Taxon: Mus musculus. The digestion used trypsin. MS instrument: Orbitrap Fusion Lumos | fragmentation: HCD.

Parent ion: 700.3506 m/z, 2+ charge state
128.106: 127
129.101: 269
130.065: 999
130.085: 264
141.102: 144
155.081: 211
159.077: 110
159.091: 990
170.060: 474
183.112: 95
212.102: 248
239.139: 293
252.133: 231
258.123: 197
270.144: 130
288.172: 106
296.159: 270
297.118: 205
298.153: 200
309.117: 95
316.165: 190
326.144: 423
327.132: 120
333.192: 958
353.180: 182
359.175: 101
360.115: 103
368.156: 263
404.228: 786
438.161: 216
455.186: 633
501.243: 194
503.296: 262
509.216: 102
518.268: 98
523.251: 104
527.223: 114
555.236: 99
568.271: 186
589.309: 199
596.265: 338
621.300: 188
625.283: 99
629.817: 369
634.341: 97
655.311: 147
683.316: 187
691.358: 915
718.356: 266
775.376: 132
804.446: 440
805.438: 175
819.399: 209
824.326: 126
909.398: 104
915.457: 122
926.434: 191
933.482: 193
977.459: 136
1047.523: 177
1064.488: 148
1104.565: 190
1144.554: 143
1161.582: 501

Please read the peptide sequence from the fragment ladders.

Neutral mass 1398.687 Da (precursor m/z 700.3506, 2+).

y series from the C-terminal end, starting value H2O + H+ (19.018):
y2 333.192: +314.174 = perhaps K + W (order unknown)
y3 404.228: +71.036 = A
y4 503.296: +99.068 = V
y5 634.341: +131.045 = M
y6 691.358: +57.017 = G
y7 804.446: +113.088 = L/I
y8 933.482: +129.036 = E
y9 1047.523: +114.041 = N
y(n) 1161.582: +114.059 = possibly N, or G + G
From the last y ion to the intact peptide (MH+): 238.11 = perhaps H + T (order unknown)

Here is the b series, read from the N-terminus and starting from a proton (1.007):
b(n) 239.139: +238.132 = a stretch that the mass alone does not identify
b(n) 296.159: +57.020 = G
b(n) 353.180: +57.021 = G
b(n) 596.265: +243.085 = perhaps D + Q, or E + N, or G + W (order unknown)

The steps fix [238.132]GGNELGMVA[314.174], where a mass stands for residues that they leave open. Mass does not tell L from I, so L stands for either.

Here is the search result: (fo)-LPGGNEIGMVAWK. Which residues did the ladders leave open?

(fo)-LP weighs 238.132, for the gap of 238.132.
WK weighs 314.174, for the gap of 314.174.
Its calculated mass is 1398.697 Da, and the precursor gives 1398.687.

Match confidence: 90%
Identified fragments: 159.091 = imm(W), 333.192 = y2+, 691.358 = y6+, 404.228 = y3+, 455.186 = int(PGGNE), 1161.582 = y11+, 804.446 = y7+, 326.144 = int(PGGN), 629.817 = y12++, 596.265 = b6+, 239.139 = b2+, 296.159 = b3+, 129.101 = y1-H2O+, 130.085 = y1-NH3+, 503.296 = y4+, 212.102 = int(PGG), 155.081 = int(PG), 258.123 = int(AW), 933.482 = y8+, 1104.565 = y10+, 316.165 = y2-NH3+, 621.300 = y12-NH3++, 568.271 = a6+, 353.180 = b4+, 1047.523 = y9+, 1144.554 = y11-NH3+, 359.175 = int(GMVA), 634.341 = y5+